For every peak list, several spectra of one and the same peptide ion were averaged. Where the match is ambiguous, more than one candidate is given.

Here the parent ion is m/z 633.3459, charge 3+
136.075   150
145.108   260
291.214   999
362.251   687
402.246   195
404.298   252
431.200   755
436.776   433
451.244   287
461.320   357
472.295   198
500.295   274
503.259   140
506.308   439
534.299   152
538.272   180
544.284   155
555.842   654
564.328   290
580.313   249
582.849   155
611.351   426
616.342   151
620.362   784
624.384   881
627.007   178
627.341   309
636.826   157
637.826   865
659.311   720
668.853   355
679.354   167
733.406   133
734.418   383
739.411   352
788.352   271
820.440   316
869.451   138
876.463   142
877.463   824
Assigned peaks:
- y1+, 291.214
- y2+, 362.251
- y3+, 461.320
- y4+, 624.384
- y5+, 739.411
- y6++, 506.308
- y7++, 555.842
- y8++, 620.362
- y10++, 734.418
- y12++, 820.440
- b3+, 431.200
- b4+, 544.284
- b5+, 659.311
- b6+, 788.352
- b8++, 580.313
- b9++, 637.826
- parent-H2O+++, 627.341
- int(DEVK[+144.1021]), 616.342
- immonium Y, 136.075
- cleaved tag, 145.108
First choice: [+144.1021]-NGDLDEVK[+144.1021]DYVAK[+144.1021]
How sure: 99%
Calculated monoisotopic mass: 1897.0158 Da
Explained intensity: 66%

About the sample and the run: Sample: Plasmodium falciparum. Fragmentation method: HCD.